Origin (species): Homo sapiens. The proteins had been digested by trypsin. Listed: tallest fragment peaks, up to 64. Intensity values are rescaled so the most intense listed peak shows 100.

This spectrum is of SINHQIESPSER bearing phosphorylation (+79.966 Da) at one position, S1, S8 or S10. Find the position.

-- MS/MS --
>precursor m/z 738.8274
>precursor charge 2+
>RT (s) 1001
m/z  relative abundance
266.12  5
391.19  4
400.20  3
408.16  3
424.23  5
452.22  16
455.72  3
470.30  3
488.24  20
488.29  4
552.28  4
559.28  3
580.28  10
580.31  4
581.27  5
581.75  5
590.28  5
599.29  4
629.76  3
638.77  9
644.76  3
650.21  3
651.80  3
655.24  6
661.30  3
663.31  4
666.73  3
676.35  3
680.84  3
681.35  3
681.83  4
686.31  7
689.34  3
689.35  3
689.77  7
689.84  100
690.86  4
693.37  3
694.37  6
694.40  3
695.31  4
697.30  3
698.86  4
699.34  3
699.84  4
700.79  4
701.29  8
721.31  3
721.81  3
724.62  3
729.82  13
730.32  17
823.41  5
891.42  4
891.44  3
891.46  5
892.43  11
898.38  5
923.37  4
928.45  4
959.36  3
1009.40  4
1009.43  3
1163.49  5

Fits S8, not S10: y3 at 391.19 and y4 at 488.24. The site that agrees with b4 at 452.22, b5 at 580.28 and y10^2 at 638.77 is S8 and not S1. Result: site S8, SINHQIES(ph)PSER.

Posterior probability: 99%
Annotated peaks: y3 (391.19) | y7-98^2 (400.20) | a4 (424.23) | b4 (452.22) | y4 (488.24) | b5 (580.28) | y9^2 (581.75) | y10-18^2 (629.76) | y10^2 (638.77) | y5 (655.24) | b6-17 (676.35) | y6-98 (686.31) | parent-98^2 (689.84) | b6 (693.37) | y11^2 (695.31) | parent-18^2 (729.82) | parent-17^2 (730.32) | b8-98 (891.44)